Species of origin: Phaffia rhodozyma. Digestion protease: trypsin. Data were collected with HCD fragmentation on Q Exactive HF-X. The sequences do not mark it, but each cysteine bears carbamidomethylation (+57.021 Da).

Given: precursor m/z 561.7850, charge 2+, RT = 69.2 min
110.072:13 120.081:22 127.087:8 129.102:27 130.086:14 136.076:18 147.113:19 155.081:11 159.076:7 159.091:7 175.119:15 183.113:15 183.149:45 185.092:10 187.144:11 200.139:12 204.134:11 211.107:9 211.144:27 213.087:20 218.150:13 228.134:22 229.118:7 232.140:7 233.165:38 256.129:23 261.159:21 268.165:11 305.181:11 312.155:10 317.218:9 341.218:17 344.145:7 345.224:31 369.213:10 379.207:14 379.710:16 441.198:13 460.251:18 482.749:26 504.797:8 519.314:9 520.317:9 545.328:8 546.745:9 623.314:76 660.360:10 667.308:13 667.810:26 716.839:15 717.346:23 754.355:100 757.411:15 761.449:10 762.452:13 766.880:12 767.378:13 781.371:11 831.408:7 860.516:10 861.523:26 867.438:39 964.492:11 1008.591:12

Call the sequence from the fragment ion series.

The precursor ion (m/z 561.7850, charge 2+) has a neutral mass of 1121.555 Da.

y series (read from the C-terminus; start 19.018, water plus a proton):
y1 175.119: +156.101 = R
y2 232.140: +57.021 = G
y3 345.224: +113.084 = L/I
y4 460.251: +115.027 = D
y5 623.314: +163.063 = Y
y6 754.355: +131.041 = M
y7 867.438: +113.083 = L/I
y8 964.492: +97.054 = P
MH+ - last y ion: 158.07 = possibly A + S, or G + T

b ladder from the N-terminus, baseline proton = 1.007:
b2 159.076: +158.069 = possibly A + S, or G + T
b3 256.129: +97.053 = P
b4 369.213: +113.084 = L/I

Combined: <158.069>PLMYDLGR. These steps give only the mass of each gap. L stands for leucine or isoleucine, which have the same mass.

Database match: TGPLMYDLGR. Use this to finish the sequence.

Gap 158.069 -> TG (158.069)
The peptide's calculated mass is 1121.554 Da.

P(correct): 99%
Fragment ions: 754.355: y_6 | 623.314: y_5 | 867.438: y_7 | 345.224: y_3 | 482.749: y_8 2+ | 256.129: b_3 | 228.134: a_3 | 136.076: immonium Y | 460.251: y_4 | 341.218: a_4 | 175.119: y_1 | 268.165: internal-GPL | 964.492: y_8 | 369.213: b_4 | 232.140: y_2 | 159.076: b_2